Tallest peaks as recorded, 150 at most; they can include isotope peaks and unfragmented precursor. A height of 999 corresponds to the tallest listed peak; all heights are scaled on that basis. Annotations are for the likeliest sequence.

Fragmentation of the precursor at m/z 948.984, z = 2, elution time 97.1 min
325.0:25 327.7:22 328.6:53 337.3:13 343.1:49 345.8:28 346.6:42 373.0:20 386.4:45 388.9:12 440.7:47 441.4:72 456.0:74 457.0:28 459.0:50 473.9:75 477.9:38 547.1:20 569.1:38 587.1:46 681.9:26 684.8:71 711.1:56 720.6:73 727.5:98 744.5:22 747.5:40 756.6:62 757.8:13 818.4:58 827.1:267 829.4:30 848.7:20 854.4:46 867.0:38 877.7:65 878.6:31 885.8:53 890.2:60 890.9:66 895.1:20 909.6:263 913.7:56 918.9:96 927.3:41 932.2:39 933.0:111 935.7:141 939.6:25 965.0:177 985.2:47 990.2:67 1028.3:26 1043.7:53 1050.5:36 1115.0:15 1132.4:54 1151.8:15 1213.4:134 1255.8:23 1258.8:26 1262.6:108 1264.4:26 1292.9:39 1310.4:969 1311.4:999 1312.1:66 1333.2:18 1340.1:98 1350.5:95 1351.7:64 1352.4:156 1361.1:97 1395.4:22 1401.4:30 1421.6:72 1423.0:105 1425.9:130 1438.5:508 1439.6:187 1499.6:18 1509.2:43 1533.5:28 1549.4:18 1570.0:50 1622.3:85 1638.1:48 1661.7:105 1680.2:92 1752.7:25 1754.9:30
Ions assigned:
547.1,y5
1213.4,y11
1310.4,y12 +P
1438.5,y13 +Q
827.1,y15^2 +TI
345.8,b3 +MIT
459.0,b4 +I
587.1,b5 +Q
1350.5,b12
1421.6,y13-NH3
1533.5,y14-H2O
569.1,b5-H2O
1132.4,b10-H2O
1311.4,y12 iso1
1351.7,b12 iso1
1439.6,y13 iso1
Sequence: MITIQPYDSTSISAIEK, probability 0.99
Formula: C83H137N19O29S; Theoretical neutral mass: 1895.9550 Da; Share of listed intensity explained: 46%; Species: Eubacterium maltosivorans; Precursor neutral mass: 1895.953 Da; Order not fixed by the main ion series: M1-I2, Y7-I12, S13-K17

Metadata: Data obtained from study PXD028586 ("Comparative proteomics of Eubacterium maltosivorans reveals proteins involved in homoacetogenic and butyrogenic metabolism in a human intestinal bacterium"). Species of origin: Eubacterium maltosivorans. Conditions of this sample: material: cells; time: late exponential phase. For digestion, trypsin was used. The instrument was LTQ Orbitrap, and the fragmentation method was CID. MS2 resolution: low (0.5 m/z tolerance).